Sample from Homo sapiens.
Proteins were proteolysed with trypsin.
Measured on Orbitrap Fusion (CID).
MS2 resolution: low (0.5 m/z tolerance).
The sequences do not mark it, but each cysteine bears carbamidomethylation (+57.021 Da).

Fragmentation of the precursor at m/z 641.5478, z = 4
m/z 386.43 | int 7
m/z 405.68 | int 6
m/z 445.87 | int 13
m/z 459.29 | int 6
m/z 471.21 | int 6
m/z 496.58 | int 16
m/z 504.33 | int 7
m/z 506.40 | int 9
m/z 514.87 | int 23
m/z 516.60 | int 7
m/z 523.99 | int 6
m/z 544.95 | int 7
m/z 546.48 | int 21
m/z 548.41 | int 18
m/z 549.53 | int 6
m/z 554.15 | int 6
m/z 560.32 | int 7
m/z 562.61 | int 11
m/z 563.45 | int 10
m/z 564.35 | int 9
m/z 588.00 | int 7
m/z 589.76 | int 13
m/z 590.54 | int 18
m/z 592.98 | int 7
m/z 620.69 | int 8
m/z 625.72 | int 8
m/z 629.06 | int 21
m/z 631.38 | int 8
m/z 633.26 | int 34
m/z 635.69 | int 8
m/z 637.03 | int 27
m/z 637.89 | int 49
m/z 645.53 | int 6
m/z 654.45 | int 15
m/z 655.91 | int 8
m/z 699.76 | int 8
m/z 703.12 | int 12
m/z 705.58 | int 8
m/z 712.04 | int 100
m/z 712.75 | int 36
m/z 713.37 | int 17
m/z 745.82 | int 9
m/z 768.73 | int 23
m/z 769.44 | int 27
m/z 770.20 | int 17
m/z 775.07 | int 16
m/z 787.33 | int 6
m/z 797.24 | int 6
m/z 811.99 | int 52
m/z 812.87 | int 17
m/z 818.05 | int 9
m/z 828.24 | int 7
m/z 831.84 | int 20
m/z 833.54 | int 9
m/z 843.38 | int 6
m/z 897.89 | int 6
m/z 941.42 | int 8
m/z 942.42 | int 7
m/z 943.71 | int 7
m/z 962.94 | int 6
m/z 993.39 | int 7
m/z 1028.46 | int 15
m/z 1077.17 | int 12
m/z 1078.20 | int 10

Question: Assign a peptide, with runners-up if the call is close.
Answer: LERPCNGNSLDESVGTEEGSEKR (secure, 99%)

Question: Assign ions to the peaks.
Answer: b9²⁺ at 514.87; y10²⁺ at 546.48; y11²⁺ at 589.76; b11²⁺ at 629.06; y12²⁺ at 654.45; y13²⁺ at 712.04; y15²⁺ at 811.99; b8 at 941.42; b9 at 1028.46

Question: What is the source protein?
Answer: Protein moonraker (KIAA0753, Q2KHM9), residues 847 to 869.